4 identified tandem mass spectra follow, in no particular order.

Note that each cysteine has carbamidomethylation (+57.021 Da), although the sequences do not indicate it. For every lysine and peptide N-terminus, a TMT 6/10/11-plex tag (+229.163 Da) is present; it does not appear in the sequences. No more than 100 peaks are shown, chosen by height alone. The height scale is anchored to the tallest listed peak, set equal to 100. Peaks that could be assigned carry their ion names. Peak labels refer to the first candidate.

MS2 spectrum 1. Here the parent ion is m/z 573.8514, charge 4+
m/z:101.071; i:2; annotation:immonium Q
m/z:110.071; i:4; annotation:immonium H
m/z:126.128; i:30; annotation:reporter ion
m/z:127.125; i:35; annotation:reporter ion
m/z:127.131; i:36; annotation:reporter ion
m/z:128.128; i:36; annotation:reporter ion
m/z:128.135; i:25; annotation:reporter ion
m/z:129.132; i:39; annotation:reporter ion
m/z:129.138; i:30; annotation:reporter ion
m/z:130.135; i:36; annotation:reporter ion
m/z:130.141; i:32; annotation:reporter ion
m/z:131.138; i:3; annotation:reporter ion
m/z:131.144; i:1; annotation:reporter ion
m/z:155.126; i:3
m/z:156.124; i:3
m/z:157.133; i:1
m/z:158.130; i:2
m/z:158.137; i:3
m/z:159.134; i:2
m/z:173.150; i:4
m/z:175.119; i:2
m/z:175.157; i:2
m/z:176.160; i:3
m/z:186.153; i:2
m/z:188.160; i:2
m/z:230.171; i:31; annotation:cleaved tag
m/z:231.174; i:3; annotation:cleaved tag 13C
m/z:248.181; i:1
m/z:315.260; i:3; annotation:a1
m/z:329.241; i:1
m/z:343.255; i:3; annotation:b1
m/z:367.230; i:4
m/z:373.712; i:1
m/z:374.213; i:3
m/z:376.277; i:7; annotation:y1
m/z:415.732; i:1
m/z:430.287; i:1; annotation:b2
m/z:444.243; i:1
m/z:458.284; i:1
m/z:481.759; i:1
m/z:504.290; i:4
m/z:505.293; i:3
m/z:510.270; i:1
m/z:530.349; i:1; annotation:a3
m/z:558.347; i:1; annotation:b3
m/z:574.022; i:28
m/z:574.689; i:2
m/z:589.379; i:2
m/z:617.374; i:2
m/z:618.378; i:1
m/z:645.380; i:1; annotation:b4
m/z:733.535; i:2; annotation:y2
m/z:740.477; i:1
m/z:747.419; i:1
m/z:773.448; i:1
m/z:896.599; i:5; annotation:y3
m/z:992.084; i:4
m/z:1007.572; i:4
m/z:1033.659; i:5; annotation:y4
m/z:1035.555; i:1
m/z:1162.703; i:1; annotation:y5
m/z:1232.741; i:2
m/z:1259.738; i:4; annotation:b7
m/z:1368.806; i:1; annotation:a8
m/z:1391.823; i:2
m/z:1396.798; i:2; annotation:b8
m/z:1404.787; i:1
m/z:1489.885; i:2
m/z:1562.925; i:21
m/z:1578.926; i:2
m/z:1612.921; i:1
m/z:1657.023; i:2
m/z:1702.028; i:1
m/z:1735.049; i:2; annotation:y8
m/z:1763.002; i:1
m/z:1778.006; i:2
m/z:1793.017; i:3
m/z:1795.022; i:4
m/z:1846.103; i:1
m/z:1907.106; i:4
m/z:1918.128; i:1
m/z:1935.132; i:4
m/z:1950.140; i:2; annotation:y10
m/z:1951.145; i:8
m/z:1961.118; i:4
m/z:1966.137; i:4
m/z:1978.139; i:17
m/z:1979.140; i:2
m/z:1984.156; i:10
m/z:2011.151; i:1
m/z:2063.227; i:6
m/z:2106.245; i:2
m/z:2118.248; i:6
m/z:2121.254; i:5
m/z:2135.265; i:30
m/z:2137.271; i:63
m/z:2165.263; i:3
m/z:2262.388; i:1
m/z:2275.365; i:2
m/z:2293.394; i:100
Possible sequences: {"ISQSQKEHYKK": "90%"}
Bond coverage: 9 of 10
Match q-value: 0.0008
From protein: Nucleolar transcription factor 1 (UBTF, P17480)

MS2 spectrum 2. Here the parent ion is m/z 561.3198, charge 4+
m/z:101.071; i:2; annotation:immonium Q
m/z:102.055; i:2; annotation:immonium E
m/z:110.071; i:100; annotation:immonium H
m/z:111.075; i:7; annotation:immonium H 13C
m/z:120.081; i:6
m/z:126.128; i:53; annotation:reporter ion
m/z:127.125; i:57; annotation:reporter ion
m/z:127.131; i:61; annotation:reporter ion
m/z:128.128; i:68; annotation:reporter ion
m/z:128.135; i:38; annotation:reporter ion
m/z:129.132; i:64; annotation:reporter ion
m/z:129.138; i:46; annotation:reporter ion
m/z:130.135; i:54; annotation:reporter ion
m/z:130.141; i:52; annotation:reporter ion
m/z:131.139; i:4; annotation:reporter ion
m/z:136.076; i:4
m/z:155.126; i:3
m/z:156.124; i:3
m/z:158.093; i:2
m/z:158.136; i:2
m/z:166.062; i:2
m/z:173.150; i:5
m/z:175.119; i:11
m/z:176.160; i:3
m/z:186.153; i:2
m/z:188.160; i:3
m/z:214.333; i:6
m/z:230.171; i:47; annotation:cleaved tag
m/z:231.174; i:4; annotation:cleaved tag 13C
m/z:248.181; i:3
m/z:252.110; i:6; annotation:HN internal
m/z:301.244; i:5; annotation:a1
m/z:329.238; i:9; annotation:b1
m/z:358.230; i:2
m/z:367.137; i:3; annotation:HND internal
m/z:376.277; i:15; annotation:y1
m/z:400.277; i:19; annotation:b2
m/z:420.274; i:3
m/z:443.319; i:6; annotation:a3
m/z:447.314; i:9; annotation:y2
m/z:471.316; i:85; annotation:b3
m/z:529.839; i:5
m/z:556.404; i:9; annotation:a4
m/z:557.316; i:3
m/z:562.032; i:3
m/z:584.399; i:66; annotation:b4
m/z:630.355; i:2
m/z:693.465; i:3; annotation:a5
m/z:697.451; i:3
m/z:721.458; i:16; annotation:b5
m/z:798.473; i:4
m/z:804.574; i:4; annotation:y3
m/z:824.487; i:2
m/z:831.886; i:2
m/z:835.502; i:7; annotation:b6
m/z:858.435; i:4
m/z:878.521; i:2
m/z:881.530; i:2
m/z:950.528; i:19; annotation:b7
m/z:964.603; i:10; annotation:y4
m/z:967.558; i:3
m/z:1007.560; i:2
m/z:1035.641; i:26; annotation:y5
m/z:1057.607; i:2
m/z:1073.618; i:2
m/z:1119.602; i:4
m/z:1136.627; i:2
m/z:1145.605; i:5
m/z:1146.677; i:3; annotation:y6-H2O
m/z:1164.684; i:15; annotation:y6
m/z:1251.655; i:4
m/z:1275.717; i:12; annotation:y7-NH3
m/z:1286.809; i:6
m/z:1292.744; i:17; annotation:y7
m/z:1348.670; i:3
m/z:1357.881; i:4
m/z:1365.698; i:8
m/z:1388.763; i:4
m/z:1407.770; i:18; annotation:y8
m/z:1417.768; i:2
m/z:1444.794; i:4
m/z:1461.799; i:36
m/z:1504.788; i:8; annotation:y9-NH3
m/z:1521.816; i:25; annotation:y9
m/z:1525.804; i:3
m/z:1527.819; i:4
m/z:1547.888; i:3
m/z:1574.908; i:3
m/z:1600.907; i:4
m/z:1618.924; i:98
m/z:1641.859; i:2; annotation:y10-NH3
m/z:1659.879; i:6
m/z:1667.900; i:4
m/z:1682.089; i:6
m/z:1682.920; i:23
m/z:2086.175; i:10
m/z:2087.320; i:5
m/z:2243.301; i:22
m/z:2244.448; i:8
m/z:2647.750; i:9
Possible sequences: {"VAALHNDQEACKAK": "99%"}
Bond coverage: 13 of 13
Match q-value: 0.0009
From protein: Centromere protein F (CENPF, P49454)

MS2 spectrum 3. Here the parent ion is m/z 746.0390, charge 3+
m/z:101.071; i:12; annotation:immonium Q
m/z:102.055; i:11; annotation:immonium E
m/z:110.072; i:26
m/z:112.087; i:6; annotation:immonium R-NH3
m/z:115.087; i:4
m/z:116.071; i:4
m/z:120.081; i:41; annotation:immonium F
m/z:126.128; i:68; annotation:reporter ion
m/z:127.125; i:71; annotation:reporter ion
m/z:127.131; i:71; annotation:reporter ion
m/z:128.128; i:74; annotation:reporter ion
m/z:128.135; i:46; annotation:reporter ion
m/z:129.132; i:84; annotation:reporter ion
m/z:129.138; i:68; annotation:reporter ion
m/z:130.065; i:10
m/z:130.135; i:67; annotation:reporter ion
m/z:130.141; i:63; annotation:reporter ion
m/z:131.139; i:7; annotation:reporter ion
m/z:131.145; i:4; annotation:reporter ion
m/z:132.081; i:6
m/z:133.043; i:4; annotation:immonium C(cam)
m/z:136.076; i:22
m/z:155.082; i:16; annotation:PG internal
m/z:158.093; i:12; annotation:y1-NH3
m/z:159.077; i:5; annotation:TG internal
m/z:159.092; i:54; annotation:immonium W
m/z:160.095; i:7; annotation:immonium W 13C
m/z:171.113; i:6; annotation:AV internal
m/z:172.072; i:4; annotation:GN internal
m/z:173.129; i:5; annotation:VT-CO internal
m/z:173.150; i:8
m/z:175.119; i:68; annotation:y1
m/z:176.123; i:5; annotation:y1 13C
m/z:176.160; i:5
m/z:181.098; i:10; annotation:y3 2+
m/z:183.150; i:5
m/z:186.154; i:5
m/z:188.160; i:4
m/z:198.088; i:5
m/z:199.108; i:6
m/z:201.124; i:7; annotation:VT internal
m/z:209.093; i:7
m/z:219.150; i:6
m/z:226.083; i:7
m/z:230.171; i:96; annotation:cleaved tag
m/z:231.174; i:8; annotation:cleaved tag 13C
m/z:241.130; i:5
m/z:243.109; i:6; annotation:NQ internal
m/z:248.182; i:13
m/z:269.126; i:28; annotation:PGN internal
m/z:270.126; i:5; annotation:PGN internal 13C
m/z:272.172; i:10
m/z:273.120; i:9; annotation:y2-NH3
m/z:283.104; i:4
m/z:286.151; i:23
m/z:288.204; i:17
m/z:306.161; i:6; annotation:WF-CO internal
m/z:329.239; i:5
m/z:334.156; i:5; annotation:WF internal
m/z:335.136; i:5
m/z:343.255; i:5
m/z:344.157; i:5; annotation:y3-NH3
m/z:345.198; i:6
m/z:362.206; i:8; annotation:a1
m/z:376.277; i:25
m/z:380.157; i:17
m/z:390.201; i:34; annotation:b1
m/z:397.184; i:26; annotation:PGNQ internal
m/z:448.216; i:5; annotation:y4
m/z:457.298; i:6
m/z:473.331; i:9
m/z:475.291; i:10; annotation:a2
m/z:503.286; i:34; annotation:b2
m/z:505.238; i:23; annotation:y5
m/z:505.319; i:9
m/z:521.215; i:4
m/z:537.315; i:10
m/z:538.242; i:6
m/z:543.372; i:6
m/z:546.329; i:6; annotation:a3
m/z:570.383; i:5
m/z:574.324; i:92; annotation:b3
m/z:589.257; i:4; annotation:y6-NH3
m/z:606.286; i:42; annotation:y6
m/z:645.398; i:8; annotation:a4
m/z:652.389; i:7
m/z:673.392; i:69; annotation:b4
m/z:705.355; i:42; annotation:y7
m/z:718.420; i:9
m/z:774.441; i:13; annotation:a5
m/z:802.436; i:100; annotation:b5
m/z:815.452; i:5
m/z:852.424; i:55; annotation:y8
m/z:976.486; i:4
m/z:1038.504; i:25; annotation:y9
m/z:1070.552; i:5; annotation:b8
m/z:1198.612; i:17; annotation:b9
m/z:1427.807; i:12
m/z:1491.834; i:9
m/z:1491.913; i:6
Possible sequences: {"CIAVEPGNQWFVTGSADR": "99%"}
Bond coverage: 14 of 17
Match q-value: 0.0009
From protein: Pleiotropic regulator 1 (PLRG1, O43660)

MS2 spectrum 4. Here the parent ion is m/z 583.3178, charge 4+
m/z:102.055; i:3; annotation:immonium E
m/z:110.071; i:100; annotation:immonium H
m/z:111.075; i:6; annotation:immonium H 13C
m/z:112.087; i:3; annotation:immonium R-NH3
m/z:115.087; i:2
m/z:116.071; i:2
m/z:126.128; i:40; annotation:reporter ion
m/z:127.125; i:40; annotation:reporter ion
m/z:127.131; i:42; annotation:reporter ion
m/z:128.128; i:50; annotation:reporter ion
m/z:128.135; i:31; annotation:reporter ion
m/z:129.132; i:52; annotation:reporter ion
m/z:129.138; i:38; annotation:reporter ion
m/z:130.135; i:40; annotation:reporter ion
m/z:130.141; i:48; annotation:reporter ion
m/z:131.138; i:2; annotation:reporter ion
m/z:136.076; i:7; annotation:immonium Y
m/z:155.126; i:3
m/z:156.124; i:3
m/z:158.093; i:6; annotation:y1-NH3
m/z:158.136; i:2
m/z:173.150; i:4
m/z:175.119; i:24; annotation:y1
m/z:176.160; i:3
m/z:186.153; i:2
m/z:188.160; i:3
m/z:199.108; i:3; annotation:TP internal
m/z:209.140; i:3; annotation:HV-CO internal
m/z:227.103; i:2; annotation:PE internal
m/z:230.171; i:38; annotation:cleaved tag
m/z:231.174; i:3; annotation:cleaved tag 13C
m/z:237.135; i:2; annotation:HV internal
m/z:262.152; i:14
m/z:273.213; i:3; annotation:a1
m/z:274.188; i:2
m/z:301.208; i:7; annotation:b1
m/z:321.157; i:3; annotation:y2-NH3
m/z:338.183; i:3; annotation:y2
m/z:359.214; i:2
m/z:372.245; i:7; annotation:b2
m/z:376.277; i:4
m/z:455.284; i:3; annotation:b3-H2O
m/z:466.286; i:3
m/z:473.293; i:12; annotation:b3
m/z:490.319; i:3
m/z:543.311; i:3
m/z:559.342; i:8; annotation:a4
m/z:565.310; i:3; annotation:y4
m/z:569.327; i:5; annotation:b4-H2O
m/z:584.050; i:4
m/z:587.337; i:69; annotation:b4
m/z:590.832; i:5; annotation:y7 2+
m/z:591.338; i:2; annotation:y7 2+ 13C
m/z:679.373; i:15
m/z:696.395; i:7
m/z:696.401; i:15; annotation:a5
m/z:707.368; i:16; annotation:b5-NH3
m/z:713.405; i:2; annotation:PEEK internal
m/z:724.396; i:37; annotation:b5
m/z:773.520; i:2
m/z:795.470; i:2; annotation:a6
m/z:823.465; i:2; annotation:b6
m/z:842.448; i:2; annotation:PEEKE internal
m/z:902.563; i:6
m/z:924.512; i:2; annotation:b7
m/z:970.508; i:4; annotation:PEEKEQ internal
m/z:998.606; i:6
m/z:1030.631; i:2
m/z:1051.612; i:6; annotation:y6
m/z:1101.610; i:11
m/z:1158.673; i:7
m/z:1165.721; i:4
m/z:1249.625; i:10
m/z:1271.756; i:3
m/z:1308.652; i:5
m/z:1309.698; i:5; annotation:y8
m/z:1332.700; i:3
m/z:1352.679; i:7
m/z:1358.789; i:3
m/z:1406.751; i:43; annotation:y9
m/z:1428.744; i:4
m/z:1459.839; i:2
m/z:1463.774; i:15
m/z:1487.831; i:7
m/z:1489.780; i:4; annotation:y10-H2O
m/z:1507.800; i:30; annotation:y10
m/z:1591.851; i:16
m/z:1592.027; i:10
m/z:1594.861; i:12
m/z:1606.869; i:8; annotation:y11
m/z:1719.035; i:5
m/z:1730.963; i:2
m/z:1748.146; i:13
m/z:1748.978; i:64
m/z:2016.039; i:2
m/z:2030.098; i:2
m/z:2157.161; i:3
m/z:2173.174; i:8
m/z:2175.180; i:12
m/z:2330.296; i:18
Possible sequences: {"AATNHVTPEEKEQVYR": "99%"}
Bond coverage: 13 of 15
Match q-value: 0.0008
From protein: Homologous-pairing protein 2 homolog (PSMC3IP, Q9P2W1)

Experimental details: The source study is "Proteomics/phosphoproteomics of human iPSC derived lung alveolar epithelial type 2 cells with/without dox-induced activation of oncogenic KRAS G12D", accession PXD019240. The biological source of the sample is Homo sapiens. Proteins were cut into peptides with trypsin. The data come from Q Exactive HF-X. Peaks come from MaxQuant's processed lists, in which most multiply charged fragments are given as 1+.